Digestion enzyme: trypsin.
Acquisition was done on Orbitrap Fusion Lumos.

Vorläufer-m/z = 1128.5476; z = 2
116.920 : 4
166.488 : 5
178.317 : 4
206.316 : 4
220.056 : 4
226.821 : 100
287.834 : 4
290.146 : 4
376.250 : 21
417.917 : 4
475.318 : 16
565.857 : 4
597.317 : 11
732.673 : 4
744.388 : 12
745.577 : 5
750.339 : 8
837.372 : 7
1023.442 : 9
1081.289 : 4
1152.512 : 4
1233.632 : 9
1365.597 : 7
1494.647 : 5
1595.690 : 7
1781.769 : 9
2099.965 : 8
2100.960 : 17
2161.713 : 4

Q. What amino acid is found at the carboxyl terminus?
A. Arginine, i.e. R.

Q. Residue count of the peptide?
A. Residues: 16.

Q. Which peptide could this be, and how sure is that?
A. [TMTpro]-AVWTEVNEWSPAYEDR - 99%

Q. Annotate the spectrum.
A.
290.146 → y2
376.250 → b1
475.318 → b2
750.339 → y6
837.372 → y7
1023.442 → y8
1233.632 → b8
1365.597 → y11
1494.647 → y12
1595.690 → y13
1781.769 → y14

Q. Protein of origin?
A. Uncharacterized protein (Bd2744, Q6MJM8), residues 20 to 35.

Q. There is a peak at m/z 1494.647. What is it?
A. The peak at m/z 1494.647 is the ion y12, which here means the last 12 residues (EVNEWSPAYEDR), charge 1+.

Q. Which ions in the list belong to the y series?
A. y2, y6, y7, y8, y11, y12, y13 and y14.

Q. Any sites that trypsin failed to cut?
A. No missed cleavages.